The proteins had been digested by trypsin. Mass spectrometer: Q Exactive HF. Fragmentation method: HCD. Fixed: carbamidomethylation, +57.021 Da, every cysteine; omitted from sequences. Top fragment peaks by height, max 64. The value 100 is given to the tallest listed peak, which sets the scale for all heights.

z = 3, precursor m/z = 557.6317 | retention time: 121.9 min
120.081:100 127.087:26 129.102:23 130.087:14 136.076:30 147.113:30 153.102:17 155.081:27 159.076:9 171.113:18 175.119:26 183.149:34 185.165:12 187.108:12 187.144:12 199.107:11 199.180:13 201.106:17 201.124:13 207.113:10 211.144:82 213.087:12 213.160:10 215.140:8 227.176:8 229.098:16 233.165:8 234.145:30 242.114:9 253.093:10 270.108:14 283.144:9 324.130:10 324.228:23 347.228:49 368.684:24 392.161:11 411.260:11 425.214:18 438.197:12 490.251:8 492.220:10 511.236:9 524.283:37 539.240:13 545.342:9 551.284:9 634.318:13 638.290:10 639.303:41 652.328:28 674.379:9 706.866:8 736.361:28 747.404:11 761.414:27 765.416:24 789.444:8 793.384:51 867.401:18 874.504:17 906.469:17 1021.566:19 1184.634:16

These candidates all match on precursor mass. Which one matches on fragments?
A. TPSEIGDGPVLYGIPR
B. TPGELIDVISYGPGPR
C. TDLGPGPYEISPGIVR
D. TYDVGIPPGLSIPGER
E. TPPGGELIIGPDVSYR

E: TPPGGELIIGPDVSYR. Compare the matched b and y ions: 2 for A, 2 for B, 1 for C, 1 for D and 12 for E.

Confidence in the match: near certain, 99%
Labelled peaks:
136.076	immonium Y
171.113	a2
175.119	y1
199.107	b2
270.108	int. GPD
368.684	y6²⁺
425.214	y3
438.197	int. PPGGE
524.283	y4
539.240	b6
551.284	int. PPGGEL
634.318	b7-H2O
639.303	y5
652.328	b7
736.361	y6
747.404	b8-H2O
765.416	b8
793.384	y7
906.469	y8
Probably mixed in: ASTPMYFLSEEIRK/3 at m/z 557.95, with y1 147.113, b2 159.076, y4 545.342, y5 674.379, y6 761.414, y7 874.504, y8 1021.566, y9 1184.634